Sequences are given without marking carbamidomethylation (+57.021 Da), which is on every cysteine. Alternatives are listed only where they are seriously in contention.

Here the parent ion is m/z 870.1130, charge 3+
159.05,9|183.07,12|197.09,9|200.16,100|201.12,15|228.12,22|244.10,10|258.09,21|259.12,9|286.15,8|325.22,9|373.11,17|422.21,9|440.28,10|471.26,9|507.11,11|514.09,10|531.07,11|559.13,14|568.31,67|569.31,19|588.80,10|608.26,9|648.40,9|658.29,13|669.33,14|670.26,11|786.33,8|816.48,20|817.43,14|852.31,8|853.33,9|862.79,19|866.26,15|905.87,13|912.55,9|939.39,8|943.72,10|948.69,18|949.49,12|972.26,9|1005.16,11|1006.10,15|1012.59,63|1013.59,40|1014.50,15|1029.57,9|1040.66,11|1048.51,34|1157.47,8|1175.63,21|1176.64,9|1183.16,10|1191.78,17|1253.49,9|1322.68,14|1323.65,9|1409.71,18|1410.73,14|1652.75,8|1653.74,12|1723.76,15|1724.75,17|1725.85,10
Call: NIDGEAWVANESFYPVFTPPVKK
Match probability: 90%
Calculated monoisotopic mass: 2607.3009 Da; Mass error: +6.2 ppm; Share of listed intensity explained: 56%; Bond coverage: 14 of 22; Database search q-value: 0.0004; Protein match: AMP deaminase 1 (AMPD1, P23109); Precursor neutral mass: 2607.317 Da
Identified fragments:
  471.26 y4
  568.31 y5
  669.33 y6
  816.48 y7
  1012.59 y9
  1175.63 y10
  1322.68 y11
  1409.71 y12
  1652.75 y14
  1723.76 y15
  862.79 y15++
  1005.16 y17++
  1040.66 y18++
  228.12 b2
  786.33 b7
  258.09 y2-NH3
  1157.47 y10-H2O
  939.39 b9-NH3
  200.16 a2
  159.05 immonium W
  569.31 y5 iso1
  1013.59 y9 iso1
  1176.64 y10 iso1
  1323.65 y11 iso1
  1410.73 y12 iso1
  1724.75 y15 iso1

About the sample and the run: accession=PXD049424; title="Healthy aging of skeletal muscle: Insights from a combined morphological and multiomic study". The origin of the sample is Homo sapiens. Experimental condition: material: skeletal muscle biopsy; clinical group: healthy (no neuromuscular disorder); extract: whole tissue protein lysate, tryptic digest. The proteins underwent trypsin digestion. Instrument: Orbitrap Fusion Lumos, HCD. Fragments were measured at unit resolution, so match them within 0.5 m/z.